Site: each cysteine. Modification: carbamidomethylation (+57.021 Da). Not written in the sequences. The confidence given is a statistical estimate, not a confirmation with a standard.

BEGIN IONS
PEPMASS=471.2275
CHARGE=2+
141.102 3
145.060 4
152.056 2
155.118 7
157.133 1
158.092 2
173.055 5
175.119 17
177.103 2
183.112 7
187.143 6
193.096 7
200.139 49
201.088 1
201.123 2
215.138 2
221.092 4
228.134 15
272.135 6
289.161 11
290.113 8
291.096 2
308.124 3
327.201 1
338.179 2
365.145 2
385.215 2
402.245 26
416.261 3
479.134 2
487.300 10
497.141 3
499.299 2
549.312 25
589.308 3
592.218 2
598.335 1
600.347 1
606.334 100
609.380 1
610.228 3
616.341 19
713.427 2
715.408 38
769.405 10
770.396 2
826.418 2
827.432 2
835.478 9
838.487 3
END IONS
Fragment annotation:
* 145.060 = a_2
* 158.092 = y_1-17
* 173.055 = b_2
* 175.119 = y_1
* 338.179 = y_2
* 769.405 = y_6
* 826.418 = y_7
Top hit: DGINGFYR (0.45)
Measured neutral mass: 940.440 Da

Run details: Sample species: Caenorhabditis elegans. Sample conditions: material: whole worm lysate, RNA bait pulldown; time: gravid adult; medium: NGM plates with E. coli HB101. Protein digestion was performed with trypsin. Instrument | Q Exactive. Fragment m/z values are singly charged equivalents where a charge could be assigned, and as recorded otherwise.